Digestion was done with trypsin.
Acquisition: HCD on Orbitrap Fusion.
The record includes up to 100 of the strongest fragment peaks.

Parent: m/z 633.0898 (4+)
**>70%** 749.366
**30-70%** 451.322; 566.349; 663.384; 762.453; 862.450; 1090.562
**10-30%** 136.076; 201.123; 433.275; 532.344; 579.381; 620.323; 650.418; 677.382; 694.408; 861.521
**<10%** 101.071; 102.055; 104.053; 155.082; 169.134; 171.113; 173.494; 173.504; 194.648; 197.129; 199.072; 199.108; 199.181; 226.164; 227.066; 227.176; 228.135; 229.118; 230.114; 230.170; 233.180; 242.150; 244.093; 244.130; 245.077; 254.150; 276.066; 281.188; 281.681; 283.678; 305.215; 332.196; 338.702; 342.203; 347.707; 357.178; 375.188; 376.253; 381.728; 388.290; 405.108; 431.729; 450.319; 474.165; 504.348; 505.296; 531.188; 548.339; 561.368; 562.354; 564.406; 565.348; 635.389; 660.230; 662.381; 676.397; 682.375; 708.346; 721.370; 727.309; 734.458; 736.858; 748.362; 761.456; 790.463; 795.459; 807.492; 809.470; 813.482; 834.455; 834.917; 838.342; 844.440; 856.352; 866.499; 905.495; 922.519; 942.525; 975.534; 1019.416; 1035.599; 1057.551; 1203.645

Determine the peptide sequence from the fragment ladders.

With m/z 633.0898 and charge 4+, the precursor has a neutral mass of 2528.330 Da.

y ladder, read from the C-terminal end, beginning with water plus a proton (19.018):
y1 451.322: +432.304 = K(+304.21)
y2 579.381: +128.059 = Q
y3 650.418: +71.037 = A
y4 813.482: +163.064 = Y
y5 942.525: +129.043 = E
y6 1057.551: +115.026 = D
Subtracting the last y ion from MH+: 1471.79 = unidentified residues

For the b series, read from the N-terminus and start from a proton (1.007):
b1 433.275: +432.268 = Q with the terminal +304.21
b2 532.344: +99.069 = V
b3 663.384: +131.040 = M
b4 762.453: +99.069 = V
b5 861.521: +99.068 = V

b 861.521 plus y 1057.551 differs from the neutral mass plus two protons by 611.27 = unidentified residues

What the steps support is [+304.2071]-QVMVV[gap 611.27]DEYAQK[+304.2071]; they leave the rest open.

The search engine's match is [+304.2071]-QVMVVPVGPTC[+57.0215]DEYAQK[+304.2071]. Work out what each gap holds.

Gap 611.27 -> PVGPTC[+57.0215] (611.274)
Calculated mass 2528.326 Da; observed 2528.330 Da.

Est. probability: 99%
Fragment annotation: immonium Q at 101.071, immonium E at 102.055, immonium M at 104.053, immonium Y at 136.076, y1++ at 226.164, internal-PVG at 254.150, y2-NH3++ at 281.681, whole tag at 305.215, internal-C[+57.0215]DE at 405.108, b1 at 433.275, y1 at 451.322, internal-PTC[+57.0215]D at 474.165, a2 at 504.348, b2 at 532.344, y2-H2O at 561.368, y2-NH3 at 562.354, y2 at 579.381, a3 at 635.389, y3 at 650.418, b3 at 663.384, y9++ at 708.346, a4 at 734.458, y10++ at 736.858, b4 at 762.453, y4 at 813.482, y12++ at 834.917, b5 at 861.521, y5 at 942.525, y6 at 1057.551
Probable co-eluting peptide: [+304.2071]-AEDELLDLQDK[+304.2071]/3 at m/z 633.02, with b2 at 505.296, y2 at 566.349, b3 at 620.323, y3 at 694.408, b4 at 749.366, y4 at 807.492, b5 at 862.450, y5 at 922.519, b6 at 975.534, y6 at 1035.599, b7 at 1090.562, b8 at 1203.645